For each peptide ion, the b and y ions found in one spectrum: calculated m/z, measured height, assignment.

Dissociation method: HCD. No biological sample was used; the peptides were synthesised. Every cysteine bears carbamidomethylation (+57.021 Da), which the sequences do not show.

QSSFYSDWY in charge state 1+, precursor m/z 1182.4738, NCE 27
216.098(21) [b2]
303.130(17) [b3]
368.160(36) [y2]
450.198(37) [b4]
483.187(7) [y3]
570.219(15) [y4]
613.262(48) [b5]
700.294(17) [b6]
733.283(36) [y5]
815.321(100) [b7]
880.351(17) [y6]
1001.400(61) [b8]

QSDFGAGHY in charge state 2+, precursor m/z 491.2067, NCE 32
182.081(7) [y1]
216.098(7) [b2]
319.140(45) [y2]
326.148(6) [y6^2]
331.125(3) [b3]
376.162(34) [y3]
400.670(12) [b8^2]
447.199(23) [y4]
504.220(100) [y5]
651.289(25) [y6]
766.315(17) [y7]
853.348(10) [y8]

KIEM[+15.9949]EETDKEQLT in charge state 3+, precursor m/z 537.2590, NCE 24
120.066(68) [y1]
233.150(10) [y2]
242.186(3) [b2]
324.157(3) [b5^2]
371.229(7) [b3]
388.678(5) [b6^2]
417.714(2) [y7^2]
439.202(4) [b7^2]
482.235(3) [y8^2]
518.264(7) [b4]
618.346(3) [y5]
625.284(12) [b10^2]
647.307(16) [b5]
689.314(100) [b11^2]
733.373(8) [y6]
745.856(74) [b12^2]
776.349(12) [b6]
834.420(12) [y7]
877.397(5) [b7]
992.424(10) [b8]
1120.519(2) [b9]
1249.562(2) [b10]

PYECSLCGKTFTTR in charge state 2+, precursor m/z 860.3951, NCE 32
175.119(15) [y1]
261.123(59) [b2]
276.167(6) [y2]
377.214(13) [y3]
390.166(53) [b3]
485.742(5) [y8^2]
524.283(15) [y4]
550.197(18) [b4]
585.800(5) [y10^2]
625.330(39) [y5]
637.229(11) [b5]
665.816(31) [y11^2]
730.337(51) [y12^2]
750.313(7) [b6]
753.425(13) [y6]
810.447(53) [y7]
811.869(45) [y13^2]
970.477(100) [y8]
1083.562(41) [y9]
1170.594(68) [y10]
1330.624(72) [y11]
1459.667(50) [y12]
1622.730(15) [y13]